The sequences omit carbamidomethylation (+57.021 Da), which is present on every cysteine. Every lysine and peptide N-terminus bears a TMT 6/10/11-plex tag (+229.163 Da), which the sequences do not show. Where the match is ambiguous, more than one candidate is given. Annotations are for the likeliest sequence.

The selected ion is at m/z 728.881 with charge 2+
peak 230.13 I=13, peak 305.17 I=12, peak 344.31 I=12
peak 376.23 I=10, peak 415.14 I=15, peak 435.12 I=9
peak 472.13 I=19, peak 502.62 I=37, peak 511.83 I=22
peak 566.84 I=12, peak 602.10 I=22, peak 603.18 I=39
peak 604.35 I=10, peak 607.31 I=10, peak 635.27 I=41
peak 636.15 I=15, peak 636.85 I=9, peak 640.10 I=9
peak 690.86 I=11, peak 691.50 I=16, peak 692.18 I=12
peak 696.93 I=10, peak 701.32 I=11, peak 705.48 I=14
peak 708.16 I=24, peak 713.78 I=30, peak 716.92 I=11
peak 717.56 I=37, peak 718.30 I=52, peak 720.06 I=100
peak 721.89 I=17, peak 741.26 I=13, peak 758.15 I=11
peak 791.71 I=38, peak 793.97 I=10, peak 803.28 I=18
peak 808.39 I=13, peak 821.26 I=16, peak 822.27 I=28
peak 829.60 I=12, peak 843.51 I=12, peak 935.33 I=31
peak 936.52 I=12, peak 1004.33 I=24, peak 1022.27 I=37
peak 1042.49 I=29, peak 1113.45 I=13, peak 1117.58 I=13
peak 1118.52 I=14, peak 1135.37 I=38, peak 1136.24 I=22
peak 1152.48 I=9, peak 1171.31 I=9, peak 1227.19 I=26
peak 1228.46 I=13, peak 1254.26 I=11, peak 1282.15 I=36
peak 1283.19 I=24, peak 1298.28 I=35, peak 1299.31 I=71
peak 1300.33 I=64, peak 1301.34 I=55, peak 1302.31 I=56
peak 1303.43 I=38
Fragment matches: b2 = 344.31 | b3 = 415.14 | y3 = 435.12 | b4 = 472.13 | b5 = 635.27 | p-18(2+) = 720.06 | b6-18 = 803.28 | b6 = 821.26 | y6 = 822.27 | b7 = 935.33 | b7 M+1 = 936.52 | b8-18 = 1004.33 | b8 = 1022.27 | y8 = 1042.49 | y9 = 1113.45 | b9-17 = 1118.52 | b9 = 1135.37 | b9 M+1 = 1136.24 | y10-18 = 1152.48
Ranking:
  GGAGYWNSLFR (very high)
Intensity explained: 32% | Bonds covered: 8 of 10 | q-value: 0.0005 | Order taken from the database: G1-G2, F10-R11

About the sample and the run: Organisms in this study: Homo sapiens and Mus musculus. Proteins were digested with trypsin. Fragmentation used: CID. Fragment masses are of low resolution, good to about 0.5 m/z.